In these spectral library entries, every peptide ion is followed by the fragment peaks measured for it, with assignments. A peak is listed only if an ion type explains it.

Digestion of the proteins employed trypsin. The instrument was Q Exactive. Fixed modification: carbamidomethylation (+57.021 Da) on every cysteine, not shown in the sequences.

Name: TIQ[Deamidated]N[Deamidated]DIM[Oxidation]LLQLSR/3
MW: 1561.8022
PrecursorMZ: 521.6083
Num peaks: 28
158.092 9 y1-NH3
175.119 62 y1
187.144 100 a2
197.128 9 b2-H2O
201.123 43 int. LS
215.138 26 b2
227.175 7 int. LL
229.118 9 int. DI
242.149 6 int. LQ
262.150 7 y2
375.234 25 y3
473.187 6 int. IQ[Deamidated]N[Deamidated]D
485.282 17 y4-H2O
486.266 5 y4-NH3
491.177 6 int. N[Deamidated]DIM[Oxidation]
503.294 70 y4
556.223 16 b5-H2O
574.233 8 b5
616.377 64 y5
666.324 8 y11-NH3(2+)
669.306 7 b6-H2O
687.317 8 b6
729.460 53 y6
812.497 16 y7-CH4SO
816.347 5 b7-H2O
834.350 8 b7
876.496 7 y7
877.503 7 y7+i
Confidence in the match: 0.98